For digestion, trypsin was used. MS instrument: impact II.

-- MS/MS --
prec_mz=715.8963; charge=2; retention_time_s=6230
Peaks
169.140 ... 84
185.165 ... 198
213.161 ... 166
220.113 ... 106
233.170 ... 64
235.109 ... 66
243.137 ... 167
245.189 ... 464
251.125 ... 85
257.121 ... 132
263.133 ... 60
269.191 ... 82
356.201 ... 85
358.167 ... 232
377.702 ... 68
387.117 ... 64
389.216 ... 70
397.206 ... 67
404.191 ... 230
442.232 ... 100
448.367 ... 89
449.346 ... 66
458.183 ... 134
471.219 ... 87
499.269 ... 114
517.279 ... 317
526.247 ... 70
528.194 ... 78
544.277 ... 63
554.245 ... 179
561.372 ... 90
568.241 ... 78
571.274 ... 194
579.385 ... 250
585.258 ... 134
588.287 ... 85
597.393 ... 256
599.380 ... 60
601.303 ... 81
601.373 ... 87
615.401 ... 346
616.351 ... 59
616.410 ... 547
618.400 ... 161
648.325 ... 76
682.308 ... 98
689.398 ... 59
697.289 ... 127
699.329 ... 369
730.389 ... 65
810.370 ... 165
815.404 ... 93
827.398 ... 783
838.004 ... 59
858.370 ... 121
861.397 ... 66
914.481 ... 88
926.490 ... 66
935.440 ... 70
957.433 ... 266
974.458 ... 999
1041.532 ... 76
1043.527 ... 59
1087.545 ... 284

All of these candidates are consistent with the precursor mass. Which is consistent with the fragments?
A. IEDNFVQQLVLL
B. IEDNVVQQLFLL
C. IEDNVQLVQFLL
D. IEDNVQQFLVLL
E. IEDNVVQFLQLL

Candidate D, IEDNVQQFLVLL. Matched b and y ions: 5 for A, 4 for B, 5 for C, 8 for D and 4 for E.

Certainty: confident
Identified fragments: b8+ at 974.458, b7+ at 827.398, y2+ at 245.189, b6+ at 699.329, int QQFL at 517.279, b9+ at 1087.545, b8-NH3+ at 957.433, b3+ at 358.167, int LV-CO at 185.165, b5+ at 571.274, b5-NH3+ at 554.245, b2+ at 243.137, int LV at 213.161, b7-NH3+ at 810.370, b6-NH3+ at 682.308